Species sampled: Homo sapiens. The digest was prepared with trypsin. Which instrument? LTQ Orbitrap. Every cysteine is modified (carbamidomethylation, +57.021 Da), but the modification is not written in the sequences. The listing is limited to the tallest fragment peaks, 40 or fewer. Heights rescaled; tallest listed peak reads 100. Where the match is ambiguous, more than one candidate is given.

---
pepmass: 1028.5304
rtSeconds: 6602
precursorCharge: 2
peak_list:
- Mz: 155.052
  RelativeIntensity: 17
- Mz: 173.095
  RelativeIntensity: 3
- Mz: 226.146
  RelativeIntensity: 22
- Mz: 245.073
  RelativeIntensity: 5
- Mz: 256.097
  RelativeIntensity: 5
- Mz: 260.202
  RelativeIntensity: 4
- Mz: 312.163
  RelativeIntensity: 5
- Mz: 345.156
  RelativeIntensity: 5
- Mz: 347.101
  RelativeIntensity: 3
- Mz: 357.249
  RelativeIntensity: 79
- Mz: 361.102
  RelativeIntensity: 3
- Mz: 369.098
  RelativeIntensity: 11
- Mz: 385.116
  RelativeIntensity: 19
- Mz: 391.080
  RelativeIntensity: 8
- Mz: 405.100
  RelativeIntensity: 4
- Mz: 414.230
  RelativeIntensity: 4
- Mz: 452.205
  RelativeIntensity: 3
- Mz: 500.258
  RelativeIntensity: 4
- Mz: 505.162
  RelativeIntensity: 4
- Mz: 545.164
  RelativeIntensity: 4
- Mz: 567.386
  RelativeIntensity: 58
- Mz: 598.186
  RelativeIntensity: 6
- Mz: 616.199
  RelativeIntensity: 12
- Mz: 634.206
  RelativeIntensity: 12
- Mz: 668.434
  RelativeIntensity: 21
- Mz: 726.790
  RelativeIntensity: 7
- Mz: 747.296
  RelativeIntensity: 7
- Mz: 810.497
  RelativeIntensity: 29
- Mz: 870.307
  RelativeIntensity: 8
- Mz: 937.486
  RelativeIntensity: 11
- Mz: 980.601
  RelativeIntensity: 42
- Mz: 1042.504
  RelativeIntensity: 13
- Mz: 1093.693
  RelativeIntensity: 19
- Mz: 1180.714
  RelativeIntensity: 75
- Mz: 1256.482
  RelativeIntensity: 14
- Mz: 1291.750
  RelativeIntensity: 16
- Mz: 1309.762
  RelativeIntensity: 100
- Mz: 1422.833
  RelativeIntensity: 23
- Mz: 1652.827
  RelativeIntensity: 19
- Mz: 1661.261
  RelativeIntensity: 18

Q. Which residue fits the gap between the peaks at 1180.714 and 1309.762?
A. Subtraction gives 129.048, which matches the residue mass of glutamate (E) (129.043).

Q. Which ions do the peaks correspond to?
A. 260.202 y2, 357.249 y3, 567.386 y5, 668.434 y6, 810.497 y8, 980.601 y10, 1093.693 y11, 1180.714 y12, 1309.762 y13, 1422.833 y14, 634.206 b6, 747.296 b7, 1291.750 y13-18, 256.097 b3-18, 545.164 b5-18, 616.199 b6-18, 245.073 internal DE, 345.156 internal CAI

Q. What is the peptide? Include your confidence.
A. GTDECAIESIAVAATPIPKL
Conf.: almost certain

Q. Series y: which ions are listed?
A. y2, y3, y5, y6, y8, y10, y11, y12, y13 and y14.

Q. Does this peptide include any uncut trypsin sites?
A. Yes; the enzyme missed 1, after K19.

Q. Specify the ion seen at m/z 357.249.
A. mz=357.249; ion=y3; description=the last 3 residues (PKL), charge 1+